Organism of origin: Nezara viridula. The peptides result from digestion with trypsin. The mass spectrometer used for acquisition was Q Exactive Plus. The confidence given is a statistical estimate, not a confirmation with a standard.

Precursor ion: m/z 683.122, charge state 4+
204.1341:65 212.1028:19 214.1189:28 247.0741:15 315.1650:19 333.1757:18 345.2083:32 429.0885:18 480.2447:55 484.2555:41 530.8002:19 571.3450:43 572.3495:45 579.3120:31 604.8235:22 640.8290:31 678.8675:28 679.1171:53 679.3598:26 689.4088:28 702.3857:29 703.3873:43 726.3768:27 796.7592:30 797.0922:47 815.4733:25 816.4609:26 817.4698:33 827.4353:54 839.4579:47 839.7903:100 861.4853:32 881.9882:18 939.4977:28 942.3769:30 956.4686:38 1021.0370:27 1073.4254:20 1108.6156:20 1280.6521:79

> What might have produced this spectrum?
NVKPLHYDLQLKPNLETFVFEGK (confidence 0.99)

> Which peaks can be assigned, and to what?
y2 +GK (204.1341), y3 +E (333.1757), y4 +F (480.2447), y5 +V (579.3120), y6 +F (726.3768), y7 +T (827.4353), y8 +E (956.4686), y11 +PNL (1280.6521), y11 2+ (640.8290), y15 2+ (881.9882), y16 2+ +D (939.4977), y17 2+ +Y (1021.0370), y20 3+ +PLH (796.7592), y21 3+ +K (839.4579), b2 +NV (214.1189), b6 (689.4088), b6 2+ (345.2083), b8 2+ +YD (484.2555), b10 2+ +LQ (604.8235), y3-H2O (315.1650), precursor-NH3 4+ (678.8675), internal PN (212.1028), precursor-NH3 4+ isotope (679.1171), y20 3+ isotope (797.0922), y21 3+ isotope (839.7903)

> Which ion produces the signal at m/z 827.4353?
The peak at m/z 827.4353 belongs to y7, i.e. the last 7 residues (TFVFEGK), charge 1+.

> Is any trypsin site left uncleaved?
No, none.